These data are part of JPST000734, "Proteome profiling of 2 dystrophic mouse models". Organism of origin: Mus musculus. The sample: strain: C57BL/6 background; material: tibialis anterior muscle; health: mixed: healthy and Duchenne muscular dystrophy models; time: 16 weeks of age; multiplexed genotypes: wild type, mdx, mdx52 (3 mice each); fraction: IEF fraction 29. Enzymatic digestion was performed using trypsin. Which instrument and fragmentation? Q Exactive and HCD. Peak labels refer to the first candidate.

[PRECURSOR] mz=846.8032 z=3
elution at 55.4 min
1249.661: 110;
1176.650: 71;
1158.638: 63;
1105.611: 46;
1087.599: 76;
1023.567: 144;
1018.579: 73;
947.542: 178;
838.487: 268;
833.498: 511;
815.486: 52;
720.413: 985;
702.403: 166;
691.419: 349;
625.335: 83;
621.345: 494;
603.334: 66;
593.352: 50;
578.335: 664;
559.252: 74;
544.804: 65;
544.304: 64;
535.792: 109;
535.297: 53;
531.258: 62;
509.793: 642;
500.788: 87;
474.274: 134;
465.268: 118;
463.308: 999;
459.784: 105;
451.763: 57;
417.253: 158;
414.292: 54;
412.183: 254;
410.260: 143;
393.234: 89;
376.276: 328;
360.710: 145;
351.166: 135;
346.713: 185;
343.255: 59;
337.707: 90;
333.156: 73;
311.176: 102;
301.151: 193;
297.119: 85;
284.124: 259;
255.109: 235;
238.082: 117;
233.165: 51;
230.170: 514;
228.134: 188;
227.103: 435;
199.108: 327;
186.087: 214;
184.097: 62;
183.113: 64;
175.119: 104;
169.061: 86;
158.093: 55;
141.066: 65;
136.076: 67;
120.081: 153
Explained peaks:
y1 +K[TMT6plex]	376.276
y2 +S	463.308
y3 +D	578.335
y4 +I	691.419
y5 +F	838.487
y7 +GQ	1023.567
y9 +PE	1249.661
y9++	625.335
b1 +[TMT6plex]-Y	393.234
b2 +K[Succinyl]	621.345
b2++	311.176
b3 +V	720.413
b3++	360.710
b4 +L	833.498
b4++	417.253
b5 +N	947.542
b5++	474.274
b6 +A	1018.579
b6++	509.793
b7 +S	1105.611
b8 +A	1176.650
b2-H2O	603.334
b3-H2O	702.403
b4-H2O	815.486
b5-H2O++	465.268
b6-H2O++	500.788
b7-H2O	1087.599
b7-H2O++	544.304
b8-H2O	1158.638
a2	593.352
NA-CO internal	158.093
NA internal	186.087
PE-CO internal	199.108
PE internal	227.103
LN internal	228.134
PEG internal	284.124
GQF internal	333.156
PEGQ internal	412.183
PEGQF internal	559.252
F immonium	120.081
Y immonium	136.076
intact tag	230.170
b7-H2O++ 13C	544.804
Suggested sequence: [TMT6plex]-YK[Succinyl]VLNASAIPEGQFIDSK[TMT6plex] (confidence 90%)
Modified residues: a TMT 6/10/11-plex tag on the N-terminus, succinylation on K2 and a TMT 6/10/11-plex tag on K18
Theoretical neutral mass: 2537.3783 Da
Intensity explained: 83%
Precursor neutral mass: 2537.388 Da
Residues the ladder does not order: P10-E11, G12-Q13